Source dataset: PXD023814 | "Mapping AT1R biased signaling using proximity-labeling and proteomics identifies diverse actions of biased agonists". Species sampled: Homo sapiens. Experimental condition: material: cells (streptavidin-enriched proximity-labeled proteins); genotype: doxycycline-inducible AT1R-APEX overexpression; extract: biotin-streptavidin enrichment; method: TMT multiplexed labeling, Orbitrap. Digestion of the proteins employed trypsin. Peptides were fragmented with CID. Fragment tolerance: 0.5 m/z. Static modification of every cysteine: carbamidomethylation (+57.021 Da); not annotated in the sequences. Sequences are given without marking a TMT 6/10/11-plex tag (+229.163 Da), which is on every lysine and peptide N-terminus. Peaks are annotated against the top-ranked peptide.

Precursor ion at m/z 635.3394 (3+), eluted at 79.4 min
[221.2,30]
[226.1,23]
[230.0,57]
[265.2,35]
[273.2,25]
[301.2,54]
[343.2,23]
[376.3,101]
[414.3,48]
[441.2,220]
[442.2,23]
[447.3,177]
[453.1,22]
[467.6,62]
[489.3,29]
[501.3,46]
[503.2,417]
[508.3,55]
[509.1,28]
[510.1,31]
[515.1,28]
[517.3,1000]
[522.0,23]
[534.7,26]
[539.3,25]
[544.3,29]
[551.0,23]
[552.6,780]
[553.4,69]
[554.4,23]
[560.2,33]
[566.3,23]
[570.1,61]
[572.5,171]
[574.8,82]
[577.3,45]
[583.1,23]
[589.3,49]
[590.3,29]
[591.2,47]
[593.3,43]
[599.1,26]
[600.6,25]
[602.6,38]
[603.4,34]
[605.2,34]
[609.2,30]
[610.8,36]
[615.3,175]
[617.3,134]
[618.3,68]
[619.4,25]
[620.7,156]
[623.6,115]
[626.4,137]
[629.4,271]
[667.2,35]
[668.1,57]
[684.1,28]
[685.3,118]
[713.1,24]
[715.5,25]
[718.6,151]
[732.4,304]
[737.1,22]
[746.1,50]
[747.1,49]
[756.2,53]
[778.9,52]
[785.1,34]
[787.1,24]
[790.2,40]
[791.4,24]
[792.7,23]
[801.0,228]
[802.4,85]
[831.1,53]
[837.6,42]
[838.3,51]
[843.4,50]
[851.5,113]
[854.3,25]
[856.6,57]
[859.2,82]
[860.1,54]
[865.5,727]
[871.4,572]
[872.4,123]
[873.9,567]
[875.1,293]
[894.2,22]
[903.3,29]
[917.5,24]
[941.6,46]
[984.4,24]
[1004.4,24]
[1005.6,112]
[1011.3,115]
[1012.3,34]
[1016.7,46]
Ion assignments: no ion series assigned
Top candidate: not identified
Measured neutral mass: 1902.996 Da